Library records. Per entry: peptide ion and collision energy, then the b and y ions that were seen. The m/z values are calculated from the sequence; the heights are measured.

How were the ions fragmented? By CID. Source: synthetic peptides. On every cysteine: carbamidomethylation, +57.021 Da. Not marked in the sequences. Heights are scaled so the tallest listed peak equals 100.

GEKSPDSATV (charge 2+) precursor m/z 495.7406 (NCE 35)
187.07/7% "b2"
219.13/25% "y2"
290.17/2% "y3"
315.17/11% "b3"
377.20/4% "y4"
386.68/5% "b8^2"
402.20/11% "b4"
437.20/100% "b9^2"
589.28/13% "y6"
614.28/7% "b6"
676.31/31% "y7"
701.31/5% "b7"
772.35/42% "b8"
804.41/25% "y8"
873.39/25% "b9"

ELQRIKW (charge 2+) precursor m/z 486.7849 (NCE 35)
205.10/66% "y1"
243.13/6% "b2"
264.15/2% "b4^2"
301.69/6% "y4^2"
320.69/2% "b5^2"
333.19/24% "y2"
365.72/10% "y5^2"
371.19/8% "b3"
384.74/35% "b6^2"
422.26/21% "y6^2"
446.28/11% "y3"
527.29/13% "b4"
602.38/15% "y4"
640.38/28% "b5"
730.44/23% "y5"
768.47/100% "b6"
843.52/2% "y6"

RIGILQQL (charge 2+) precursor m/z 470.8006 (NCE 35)
260.16/22% "y2"
270.19/4% "b2"
277.19/3% "b5^2"
327.21/3% "b3"
341.22/18% "b6^2"
388.22/14% "y3"
405.25/100% "b7^2"
440.30/38% "b4"
501.30/20% "y4"
553.38/35% "b5"
671.41/4% "y6"
681.44/55% "b6"
809.50/22% "b7"

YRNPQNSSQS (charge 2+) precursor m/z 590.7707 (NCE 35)
320.17/28% "b2"
321.14/14% "y3"
387.19/8% "b6^2"
408.17/11% "y4"
434.21/26% "b3"
474.22/10% "b8^2"
538.25/100% "b9^2"
659.33/16% "b5"
747.33/24% "y7"
773.37/13% "b6"
860.40/34% "b7"
861.37/35% "y8"
947.43/12% "b8"

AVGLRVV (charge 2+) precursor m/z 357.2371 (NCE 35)
171.11/31% "b2"
228.13/1% "b3"
249.16/2% "b5^2"
321.72/2% "y6^2"
341.22/3% "b4"
373.26/4% "y3"
486.34/4% "y4"
543.36/100% "y5"
596.39/2% "b6"